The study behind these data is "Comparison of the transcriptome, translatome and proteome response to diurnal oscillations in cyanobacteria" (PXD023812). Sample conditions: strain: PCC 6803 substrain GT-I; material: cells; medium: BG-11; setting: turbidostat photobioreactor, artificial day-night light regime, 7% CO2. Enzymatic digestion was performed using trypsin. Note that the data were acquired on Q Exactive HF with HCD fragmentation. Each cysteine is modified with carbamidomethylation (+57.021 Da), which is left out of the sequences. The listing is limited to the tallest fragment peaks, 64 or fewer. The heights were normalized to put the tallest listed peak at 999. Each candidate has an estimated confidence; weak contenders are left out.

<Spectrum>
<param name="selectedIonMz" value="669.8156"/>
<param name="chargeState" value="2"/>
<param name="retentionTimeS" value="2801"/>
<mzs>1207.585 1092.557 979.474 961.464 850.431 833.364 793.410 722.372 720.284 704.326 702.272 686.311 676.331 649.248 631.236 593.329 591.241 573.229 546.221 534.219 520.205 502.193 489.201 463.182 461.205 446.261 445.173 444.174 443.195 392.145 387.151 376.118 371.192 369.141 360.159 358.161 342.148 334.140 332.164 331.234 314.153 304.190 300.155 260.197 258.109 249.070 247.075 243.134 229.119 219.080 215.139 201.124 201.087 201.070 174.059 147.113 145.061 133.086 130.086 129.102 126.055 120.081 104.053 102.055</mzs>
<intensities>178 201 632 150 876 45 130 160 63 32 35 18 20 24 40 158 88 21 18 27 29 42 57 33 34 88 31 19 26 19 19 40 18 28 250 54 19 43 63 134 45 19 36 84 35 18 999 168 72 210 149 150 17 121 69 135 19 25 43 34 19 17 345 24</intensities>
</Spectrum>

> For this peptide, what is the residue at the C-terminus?
Lysine (K)

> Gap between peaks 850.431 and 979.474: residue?
The gap is 129.043, which matches glutamate (E), residue mass 129.043.

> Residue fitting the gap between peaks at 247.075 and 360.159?
Gap: 113.084 | Match: leucine or isoleucine (L/I) | Residue mass: 113.084

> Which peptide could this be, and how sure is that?
MDIEGAEFDAIK, 99%

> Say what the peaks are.
y1	147.113
y2	260.197
y3	331.234
y4	446.261
y5	593.329
y6	722.372
y7	793.410
y8	850.431
y9	979.474
y10	1092.557
y11	1207.585
b2	247.075
b3	360.159
b4	489.201
b5	546.221
y1-H2O	129.102
y1-NH3	130.086
y9-H2O	961.464
b3-H2O	342.148
a2	219.080
a3	332.164
a4	461.205
internal-AE	201.087
internal-DI-CO	201.124
internal-IE-CO	215.139
internal-DI	229.119
internal-IE	243.134
internal-EGA	258.109
internal-IEG	300.155
internal-FDA	334.140
internal-DIE	358.161
internal-IEGA	371.192
internal-EGAE	387.151
internal-EFD	392.145
internal-AEFD	463.182
immonium E	102.055
immonium M	104.053
immonium F	120.081

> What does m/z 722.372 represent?
m/z 722.372 represents y6, namely the last 6 residues (EFDAIK), charge 1+.

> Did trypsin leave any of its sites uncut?
No missed cleavages.